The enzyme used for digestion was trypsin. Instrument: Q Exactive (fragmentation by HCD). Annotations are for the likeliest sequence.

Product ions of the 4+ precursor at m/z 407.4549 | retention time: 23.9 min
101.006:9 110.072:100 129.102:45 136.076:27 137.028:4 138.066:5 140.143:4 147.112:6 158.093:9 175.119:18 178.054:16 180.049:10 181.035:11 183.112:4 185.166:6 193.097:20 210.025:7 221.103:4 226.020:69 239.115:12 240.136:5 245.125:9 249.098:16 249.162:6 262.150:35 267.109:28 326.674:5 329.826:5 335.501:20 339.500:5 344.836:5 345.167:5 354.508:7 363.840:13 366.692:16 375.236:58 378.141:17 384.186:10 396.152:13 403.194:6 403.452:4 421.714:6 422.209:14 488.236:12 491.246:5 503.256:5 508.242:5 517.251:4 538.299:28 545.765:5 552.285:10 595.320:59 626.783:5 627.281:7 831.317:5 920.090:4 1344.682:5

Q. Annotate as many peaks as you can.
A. imm(H) at 110.072, imm(Y) at 136.076, y1-NH3 at 158.093, y1 at 175.119, a2 at 239.115, y2-NH3 at 245.125, b2-H2O at 249.098, y2 at 262.150, b2 at 267.109, b5++ at 326.674, b8+++ at 344.836, b9+++ at 363.840, y6++ at 366.692, y3 at 375.236, b3-H2O at 378.141, b6++ at 384.186, b3 at 396.152, p-NH3++++ at 403.194, y7-H2O++ at 421.714, y7-NH3++ at 422.209, y8++ at 488.236, b8-NH3++ at 508.242, y4 at 538.299, y9++ at 552.285, y5 at 595.320, b10++ at 626.783, b10++ 13C at 627.281

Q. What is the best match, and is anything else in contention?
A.
* HEEKKDQHGYISR - almost certain